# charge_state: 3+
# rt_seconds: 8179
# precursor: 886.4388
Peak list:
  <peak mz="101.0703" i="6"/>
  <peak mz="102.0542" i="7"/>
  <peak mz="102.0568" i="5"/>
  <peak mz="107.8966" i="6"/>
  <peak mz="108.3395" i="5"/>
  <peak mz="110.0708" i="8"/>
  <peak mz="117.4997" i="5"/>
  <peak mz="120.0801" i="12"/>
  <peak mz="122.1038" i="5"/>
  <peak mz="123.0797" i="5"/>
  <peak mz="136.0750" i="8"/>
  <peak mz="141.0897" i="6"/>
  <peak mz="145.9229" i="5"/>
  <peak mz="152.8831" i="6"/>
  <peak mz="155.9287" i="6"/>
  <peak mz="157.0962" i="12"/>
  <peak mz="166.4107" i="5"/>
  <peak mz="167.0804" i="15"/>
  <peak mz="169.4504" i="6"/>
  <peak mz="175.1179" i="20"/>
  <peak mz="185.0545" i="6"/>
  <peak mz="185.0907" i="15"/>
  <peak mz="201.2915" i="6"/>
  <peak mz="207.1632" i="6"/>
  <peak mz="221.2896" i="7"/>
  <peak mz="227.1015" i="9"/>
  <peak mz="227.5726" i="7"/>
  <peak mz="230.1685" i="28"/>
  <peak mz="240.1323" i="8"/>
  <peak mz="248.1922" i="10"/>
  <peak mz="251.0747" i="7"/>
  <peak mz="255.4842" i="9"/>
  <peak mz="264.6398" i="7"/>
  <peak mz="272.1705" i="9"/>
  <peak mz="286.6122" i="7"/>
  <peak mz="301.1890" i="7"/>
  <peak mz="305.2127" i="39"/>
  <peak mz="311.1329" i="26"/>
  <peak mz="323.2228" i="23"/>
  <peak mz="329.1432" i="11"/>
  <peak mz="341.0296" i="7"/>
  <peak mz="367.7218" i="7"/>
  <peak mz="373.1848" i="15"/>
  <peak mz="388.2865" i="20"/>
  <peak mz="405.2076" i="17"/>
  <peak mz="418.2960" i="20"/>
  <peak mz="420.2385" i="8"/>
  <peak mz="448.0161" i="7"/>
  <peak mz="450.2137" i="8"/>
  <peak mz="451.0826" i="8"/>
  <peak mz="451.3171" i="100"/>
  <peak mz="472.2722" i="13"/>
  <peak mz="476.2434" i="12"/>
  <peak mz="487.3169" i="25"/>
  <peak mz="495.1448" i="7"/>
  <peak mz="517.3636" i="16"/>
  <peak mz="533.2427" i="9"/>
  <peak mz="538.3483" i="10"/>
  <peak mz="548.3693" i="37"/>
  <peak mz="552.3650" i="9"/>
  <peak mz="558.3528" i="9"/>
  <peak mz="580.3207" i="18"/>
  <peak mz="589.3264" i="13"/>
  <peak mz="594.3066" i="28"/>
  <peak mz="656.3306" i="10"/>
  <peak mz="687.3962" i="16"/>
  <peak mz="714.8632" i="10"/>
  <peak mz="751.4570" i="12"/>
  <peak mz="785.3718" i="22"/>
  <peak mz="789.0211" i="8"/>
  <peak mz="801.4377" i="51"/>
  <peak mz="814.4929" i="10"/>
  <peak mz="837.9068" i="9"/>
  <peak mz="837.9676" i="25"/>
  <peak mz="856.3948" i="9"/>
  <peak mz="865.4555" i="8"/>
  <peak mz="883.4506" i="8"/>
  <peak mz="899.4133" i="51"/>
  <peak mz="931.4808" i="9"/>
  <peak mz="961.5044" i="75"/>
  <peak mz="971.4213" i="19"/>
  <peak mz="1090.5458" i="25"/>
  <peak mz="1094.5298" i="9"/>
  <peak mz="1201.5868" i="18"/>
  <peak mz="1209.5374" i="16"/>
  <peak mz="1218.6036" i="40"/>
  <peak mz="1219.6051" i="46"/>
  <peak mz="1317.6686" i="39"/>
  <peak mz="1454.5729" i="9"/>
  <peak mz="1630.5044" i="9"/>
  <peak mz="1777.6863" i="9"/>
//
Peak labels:
m/z 175.1179: y1 +R
m/z 405.2076: y3 +TE
m/z 476.2434: y4 +A
m/z 589.3264: y5 +L
m/z 961.5044: y8 +PFQ
m/z 1090.5458: y9 +E
m/z 1218.6036: y10 +Q
m/z 1317.6686: y11 +V
m/z 656.3306: b3 +[TMTpro]-S[Phospho]LA
m/z 785.3718: b4 +E
m/z 899.4133: b5 +N
m/z 1201.5868: y10-NH3
m/z 487.3169: b2-H3PO4
m/z 558.3528: b3-H3PO4
m/z 687.3962: b4-H3PO4
m/z 801.4377: b5-H3PO4
m/z 1209.5374: b9-H2O
m/z 329.1432: internal PSGS
m/z 373.1848: internal PFQ
m/z 101.0703: Imm-Q
m/z 102.0542: Imm-E
m/z 120.0801: Imm-F
m/z 305.2127: intact tag
m/z 1219.6051: y10 isotope
Sequence: [TMTpro]-S[Phospho]LAENPSGSLVQEPFQLATER
How sure: good
Chemical formula: C106[13C]7H183N28[15N]2O41P; Intensity explained: 43%; Measured neutral mass: 2656.295 Da

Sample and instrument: Sample conditions: fraction: 6. Proteolysis was carried out with trypsin. Fragmentation type: HCD.